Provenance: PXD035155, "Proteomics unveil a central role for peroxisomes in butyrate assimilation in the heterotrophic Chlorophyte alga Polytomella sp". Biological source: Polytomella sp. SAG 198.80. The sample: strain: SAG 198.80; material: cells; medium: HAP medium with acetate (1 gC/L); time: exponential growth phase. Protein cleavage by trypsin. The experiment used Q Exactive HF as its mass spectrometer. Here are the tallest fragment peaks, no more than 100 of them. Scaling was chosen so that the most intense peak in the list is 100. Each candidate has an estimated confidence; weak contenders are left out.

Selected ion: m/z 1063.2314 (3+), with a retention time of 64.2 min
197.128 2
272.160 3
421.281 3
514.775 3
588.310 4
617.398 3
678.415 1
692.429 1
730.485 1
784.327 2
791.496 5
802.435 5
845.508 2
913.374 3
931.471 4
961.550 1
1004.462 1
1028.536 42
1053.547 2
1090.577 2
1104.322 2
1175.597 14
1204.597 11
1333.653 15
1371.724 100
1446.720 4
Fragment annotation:
VP internal 197.128
b3 272.160
PPIL internal 421.281
y10(2+) 514.775
y11(2+) 588.310
PPILPV internal 617.398
b7 678.415
b8 791.496
y8 802.435
y9 931.471
y10 1028.536
y11 1175.597
y13 1371.724
Proposed sequence: TAVVPPILPVIDDEDEIPVFPEGEASLGLR, 90%
Mods: none
Molecular formula: C145H231N33O47
Calculated monoisotopic mass: 3186.6700 Da
Precursor mass error: +0.7 ppm
Intensity explained: 80%
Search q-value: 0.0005
Order taken from the database: T1-V3, V4-I7, P9-I17, P18-V19, G23-R30